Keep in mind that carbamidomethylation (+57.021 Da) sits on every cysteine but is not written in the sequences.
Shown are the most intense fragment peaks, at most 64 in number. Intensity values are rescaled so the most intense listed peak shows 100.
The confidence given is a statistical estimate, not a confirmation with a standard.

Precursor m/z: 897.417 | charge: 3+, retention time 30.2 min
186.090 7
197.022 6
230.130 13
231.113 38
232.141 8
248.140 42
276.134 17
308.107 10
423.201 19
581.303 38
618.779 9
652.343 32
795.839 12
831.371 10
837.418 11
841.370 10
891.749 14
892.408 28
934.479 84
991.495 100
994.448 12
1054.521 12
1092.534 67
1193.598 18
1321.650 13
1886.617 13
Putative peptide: QFFCNWKDKDQTTGPGQAYSVGR
Estimated probability: 99%
Alternative assignments: n/a
Chemical formula: C118H172N34O37S
Theoretical neutral mass: 2689.2343 Da
Share of listed intensity explained: 78%
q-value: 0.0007
Source protein: Gelsolin (LOC106584171, A0A1S3PAL0)
Residues: 334-356
Taxon: Salmo salar
Observed mass: 2689.229 Da
Residues the ladder does not order: Q1-F2, N5-D10, G16-Q17, Y19-V21, G22-R23
What each peak is:
m/z 991.495: y10
m/z 934.479: y9
m/z 1092.534: y11
m/z 248.140: a2
m/z 581.303: y5
m/z 652.343: y6
m/z 423.201: b3
m/z 1193.598: y12
m/z 276.134: b2
m/z 891.749: precursor-NH3+++
m/z 1321.650: y13
m/z 1054.521: y19++
m/z 837.418: y8
m/z 841.370: b13-H2O++
m/z 308.107: int FC
m/z 618.779: b9-H2O++
m/z 232.141: y2

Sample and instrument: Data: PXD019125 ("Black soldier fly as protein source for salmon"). This sample is of Salmo salar origin. Experimental condition: material: skin mucus; time: 7 weeks of feeding. The protein sample was treated with trypsin for digestion. Data were collected with HCD fragmentation on Q Exactive.